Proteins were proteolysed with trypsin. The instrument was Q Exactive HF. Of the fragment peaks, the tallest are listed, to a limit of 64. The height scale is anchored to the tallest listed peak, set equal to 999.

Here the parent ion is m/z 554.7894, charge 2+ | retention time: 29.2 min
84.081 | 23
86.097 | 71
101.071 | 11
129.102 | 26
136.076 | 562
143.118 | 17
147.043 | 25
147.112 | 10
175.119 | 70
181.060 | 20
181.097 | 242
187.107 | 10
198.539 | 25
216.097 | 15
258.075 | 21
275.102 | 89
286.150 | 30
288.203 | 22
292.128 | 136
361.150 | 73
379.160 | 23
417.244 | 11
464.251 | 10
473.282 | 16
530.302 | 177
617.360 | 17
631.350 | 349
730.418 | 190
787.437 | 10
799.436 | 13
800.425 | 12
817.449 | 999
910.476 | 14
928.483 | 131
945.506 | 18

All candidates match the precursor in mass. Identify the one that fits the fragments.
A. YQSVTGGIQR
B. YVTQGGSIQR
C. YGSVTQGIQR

Candidate A, YQSVTGGIQR. Count of matched b and y ions: 9 for A, 2 for B and 3 for C.

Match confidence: very high
Matched peaks:
- 86.097: Imm-L/I
- 101.071: Imm-Q
- 136.076: Imm-Y
- 175.119: y1
- 187.107: SV internal
- 216.097: QS internal
- 275.102: b2-NH3
- 286.150: y2-NH3
- 292.128: b2
- 361.150: b3-H2O
- 379.160: b3
- 464.251: y9-H2O 2+
- 473.282: y4
- 530.302: y5
- 631.350: y6
- 730.418: y7
- 799.436: y8-H2O
- 800.425: y8-NH3
- 817.449: y8
- 928.483: y9-NH3
- 945.506: y9